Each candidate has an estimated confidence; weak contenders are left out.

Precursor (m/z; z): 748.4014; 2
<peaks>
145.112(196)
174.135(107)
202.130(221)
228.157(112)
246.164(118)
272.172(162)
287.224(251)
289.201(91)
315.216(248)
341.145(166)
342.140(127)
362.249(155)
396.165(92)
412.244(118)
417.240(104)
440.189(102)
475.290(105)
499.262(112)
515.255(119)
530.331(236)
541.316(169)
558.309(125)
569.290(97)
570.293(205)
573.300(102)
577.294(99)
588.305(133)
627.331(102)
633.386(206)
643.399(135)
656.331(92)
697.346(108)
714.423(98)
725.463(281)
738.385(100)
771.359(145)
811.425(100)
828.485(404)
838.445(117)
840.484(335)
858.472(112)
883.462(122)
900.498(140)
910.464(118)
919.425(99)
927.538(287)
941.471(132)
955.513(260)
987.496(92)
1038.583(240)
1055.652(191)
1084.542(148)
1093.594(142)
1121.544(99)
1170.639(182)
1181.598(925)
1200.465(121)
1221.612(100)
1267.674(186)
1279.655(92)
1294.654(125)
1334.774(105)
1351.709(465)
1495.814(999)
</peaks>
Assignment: [+144.1021]-GLPEDDLGAVLPR
Assignment confidence: 99%
PTMs: an iTRAQ 4-plex tag on the N-terminus
Theoretical neutral mass: 1494.8164 Da
Share of listed intensity explained: 40%
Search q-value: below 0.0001
From protein: Phosphoglycerate mutase (DN052_05865, A0A2W1K734)
Position in protein: 13-25
Measured neutral mass: 1494.788 Da
Order taken from the database: L7-G8, A9-L11, P12-R13
Annotated peaks:
174.135 → a1
202.130 → b1
272.172 → y2
287.224 → a2
315.216 → b2
412.244 → y8-NH3 2+
541.316 → b4
656.331 → b5
725.463 → y7
771.359 → b6
840.484 → y8
941.471 → b8
955.513 → y9
1084.542 → y10
1181.598 → y11
1495.814 → precursor

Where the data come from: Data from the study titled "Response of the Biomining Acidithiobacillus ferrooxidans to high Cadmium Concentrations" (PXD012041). The sample originates from Acidithiobacillus ferrooxidans ATCC 53993. Sample conditions: strain: ATCC 53993; material: cells; itraq mix: control (114), adapted to 100 mM CdSO4 (115), 60 min shock in 75 mM CdSO4 (116). Digested with trypsin. The instrument in this experiment was TripleTOF 5600.